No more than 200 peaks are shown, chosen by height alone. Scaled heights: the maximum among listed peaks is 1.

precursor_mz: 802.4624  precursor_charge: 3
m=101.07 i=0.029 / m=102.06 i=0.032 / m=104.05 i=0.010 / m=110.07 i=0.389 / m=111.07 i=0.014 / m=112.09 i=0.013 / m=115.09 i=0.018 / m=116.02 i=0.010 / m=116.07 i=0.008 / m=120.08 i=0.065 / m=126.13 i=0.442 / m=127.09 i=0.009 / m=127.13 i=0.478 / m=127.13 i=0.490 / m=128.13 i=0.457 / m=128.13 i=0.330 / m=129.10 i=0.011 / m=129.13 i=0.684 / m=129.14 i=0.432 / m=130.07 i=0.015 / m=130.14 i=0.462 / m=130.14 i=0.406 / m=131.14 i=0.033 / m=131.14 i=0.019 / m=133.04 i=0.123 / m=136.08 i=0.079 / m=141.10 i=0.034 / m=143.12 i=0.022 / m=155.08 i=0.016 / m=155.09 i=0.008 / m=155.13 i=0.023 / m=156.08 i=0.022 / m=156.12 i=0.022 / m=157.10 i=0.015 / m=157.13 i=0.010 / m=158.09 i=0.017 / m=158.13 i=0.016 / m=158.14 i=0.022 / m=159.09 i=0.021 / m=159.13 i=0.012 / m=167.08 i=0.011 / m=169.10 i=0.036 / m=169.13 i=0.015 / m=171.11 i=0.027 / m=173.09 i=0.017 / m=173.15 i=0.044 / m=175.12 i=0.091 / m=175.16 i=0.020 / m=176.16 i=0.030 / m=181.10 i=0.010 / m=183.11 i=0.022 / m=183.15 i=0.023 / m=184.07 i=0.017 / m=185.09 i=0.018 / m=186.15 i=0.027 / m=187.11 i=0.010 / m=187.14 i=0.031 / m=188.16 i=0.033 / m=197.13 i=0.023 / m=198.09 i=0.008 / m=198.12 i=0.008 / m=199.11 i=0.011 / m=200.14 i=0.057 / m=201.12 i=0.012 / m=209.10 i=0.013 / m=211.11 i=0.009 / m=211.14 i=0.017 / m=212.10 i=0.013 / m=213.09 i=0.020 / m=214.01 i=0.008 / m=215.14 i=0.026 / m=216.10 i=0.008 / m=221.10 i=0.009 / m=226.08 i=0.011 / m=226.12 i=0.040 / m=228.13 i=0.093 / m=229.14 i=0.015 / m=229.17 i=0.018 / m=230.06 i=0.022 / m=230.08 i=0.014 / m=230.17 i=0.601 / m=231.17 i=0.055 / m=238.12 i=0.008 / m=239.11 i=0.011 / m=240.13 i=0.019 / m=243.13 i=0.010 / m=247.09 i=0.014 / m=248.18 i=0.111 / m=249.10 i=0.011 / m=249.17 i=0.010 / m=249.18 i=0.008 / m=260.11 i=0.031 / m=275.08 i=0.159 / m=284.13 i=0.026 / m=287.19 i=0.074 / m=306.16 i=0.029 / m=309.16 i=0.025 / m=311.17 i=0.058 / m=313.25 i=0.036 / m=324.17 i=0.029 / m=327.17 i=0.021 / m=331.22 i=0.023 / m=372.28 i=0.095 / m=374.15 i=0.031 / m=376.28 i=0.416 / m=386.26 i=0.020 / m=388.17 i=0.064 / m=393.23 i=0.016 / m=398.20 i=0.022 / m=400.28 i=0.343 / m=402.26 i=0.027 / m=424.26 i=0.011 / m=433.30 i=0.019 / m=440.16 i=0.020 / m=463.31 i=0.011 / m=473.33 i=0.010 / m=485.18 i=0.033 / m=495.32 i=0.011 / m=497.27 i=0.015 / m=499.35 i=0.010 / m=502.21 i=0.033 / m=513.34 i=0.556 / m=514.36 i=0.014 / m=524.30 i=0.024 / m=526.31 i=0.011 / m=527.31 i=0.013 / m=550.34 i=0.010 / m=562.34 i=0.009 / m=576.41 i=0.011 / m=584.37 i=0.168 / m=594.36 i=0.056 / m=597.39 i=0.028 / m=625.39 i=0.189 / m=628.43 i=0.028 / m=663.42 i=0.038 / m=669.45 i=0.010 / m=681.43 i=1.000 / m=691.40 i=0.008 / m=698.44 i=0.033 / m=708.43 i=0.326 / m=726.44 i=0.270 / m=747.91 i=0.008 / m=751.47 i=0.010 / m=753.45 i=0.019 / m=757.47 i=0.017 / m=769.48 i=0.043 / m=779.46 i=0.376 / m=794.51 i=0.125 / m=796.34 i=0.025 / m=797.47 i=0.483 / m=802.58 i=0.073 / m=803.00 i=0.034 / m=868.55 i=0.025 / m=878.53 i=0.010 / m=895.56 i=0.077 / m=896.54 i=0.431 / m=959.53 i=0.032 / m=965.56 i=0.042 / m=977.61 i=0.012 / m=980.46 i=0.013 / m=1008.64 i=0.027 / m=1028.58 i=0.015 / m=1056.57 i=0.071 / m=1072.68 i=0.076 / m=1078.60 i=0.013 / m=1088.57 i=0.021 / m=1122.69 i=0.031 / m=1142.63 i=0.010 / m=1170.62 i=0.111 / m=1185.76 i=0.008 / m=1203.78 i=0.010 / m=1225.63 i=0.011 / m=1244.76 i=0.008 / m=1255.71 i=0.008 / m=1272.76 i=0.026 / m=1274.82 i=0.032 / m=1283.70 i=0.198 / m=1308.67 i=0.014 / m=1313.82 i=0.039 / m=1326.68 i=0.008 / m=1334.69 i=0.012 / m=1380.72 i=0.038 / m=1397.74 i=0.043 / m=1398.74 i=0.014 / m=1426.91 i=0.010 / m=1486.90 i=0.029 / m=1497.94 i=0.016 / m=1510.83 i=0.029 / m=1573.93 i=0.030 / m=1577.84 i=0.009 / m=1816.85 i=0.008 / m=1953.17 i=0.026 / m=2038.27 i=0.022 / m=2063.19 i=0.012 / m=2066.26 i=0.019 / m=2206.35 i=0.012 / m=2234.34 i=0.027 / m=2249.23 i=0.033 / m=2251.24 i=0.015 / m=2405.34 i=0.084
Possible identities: {"(tmt)-GLPQTAVC(cam)NLNITLPAHK(tmt)": "99%"}
Mods: a TMT 6/10/11-plex tag on the N-terminus, carbamidomethylation on C8 and a TMT 6/10/11-plex tag on K18
Molecular formula: C101[13C]8H183N27[15N]2O29S
Calculated monoisotopic mass: 2404.3666 Da
Backbone bonds with an ion: 16 of 17
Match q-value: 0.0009
From protein: Ankyrin-3 (ANK3, Q12955)
Neutral mass: 2404.365 Da
Assignments:
| m/z | ion |
|---|---|
| 681.43 | y_4 |
| 129.13 | reporter |
| 230.17 | whole tag |
| 513.34 | y_2 |
| 127.13 | reporter |
| 797.47 | b_6 |
| 127.13 | reporter |
| 130.14 | reporter |
| 128.13 | reporter |
| 126.13 | reporter |
| 129.14 | reporter |
| 896.54 | b_7 |
| 376.28 | y_1 |
| 130.14 | reporter |
| 110.07 | immonium H |
| 779.46 | b_6-H2O |
| 400.28 | b_2 |
| 128.13 | reporter |
| 708.43 | b_5-H2O |
| 726.44 | b_5 |
| 1283.70 | b_10 |
| 625.39 | b_4 |
| 584.37 | y_3 |
| 275.08 | int. C(cam)N |
| 794.51 | y_5 |
| 133.04 | immonium C(cam) |
| 1170.62 | b_9 |
| 372.28 | a_2 |
| 228.13 | int. NL |
| 895.56 | y_6 |
| 287.19 | b_1 |
| 1056.57 | b_8 |
| 388.17 | int. C(cam)NL |
| 200.14 | int. NL-CO |
| 231.17 | whole tag M+1 |
| 769.48 | a_6 |
| 1397.74 | b_11 |
| 226.12 | int. PQ |
| 1380.72 | b_11-NH3 |
| 663.42 | y_4-H2O |
| 169.10 | int. PA |
| 141.10 | int. PA-CO |
| 698.44 | a_5 |
| 131.14 | reporter |
| 502.21 | int. C(cam)NLN |
| 1122.69 | y_8 |
| 187.14 | int. IT-CO |
| 374.15 | int. VC(cam)N |
| 260.11 | int. VC(cam) |
| 1510.83 | b_12 |
| 101.07 | immonium Q |
| 306.16 | int. PAH |
| 597.39 | a_4 |
| 1008.64 | y_7 |
| 171.11 | int. AV |
| 215.14 | int. IT |
| 309.16 | int. PQT-H2O |
| 868.55 | a_7 |
| 183.15 | int. LP-CO |
| 197.13 | int. IT-H2O |
| 398.20 | int. PQTA |
| 143.12 | int. AV-CO |
| 327.17 | int. PQT |
| 131.14 | reporter |
| 211.14 | int. LP |
| 173.09 | int. TA |
| 155.08 | int. TA-H2O |
| 229.14 | int. NL M+1 |
| 497.27 | int. PQTAV |
| 1028.58 | a_8 |
| 247.09 | int. C(cam)N-CO |
| 111.07 | immonium H M+1 |
| 1398.74 | b_11 M+1 |
| 209.10 | int. AH |
| 495.32 | y_2-H2O |
| 1142.63 | a_9 |
| 878.53 | b_7-H2O |
| 198.12 | int. PQ-CO |
| 1255.71 | a_10 |

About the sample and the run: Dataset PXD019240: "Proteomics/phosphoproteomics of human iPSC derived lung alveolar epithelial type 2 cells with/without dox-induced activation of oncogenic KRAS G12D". Species of origin: Homo sapiens. Recorded for this sample: strain: iPSC line with NKX2-1 GFP and SFTPC tdTomato reporters; material: iPSC-derived alveolar epithelial type 2 cells; genotype: doxycycline-inducible KRAS G12D in AAVS1; extract: whole proteome; tmt mix: doxycycline vs vehicle. The proteins had been digested by trypsin. Acquired on Q Exactive HF-X. Processing: isotope clusters collapsed and converted to charge 1; other peaks left as measured.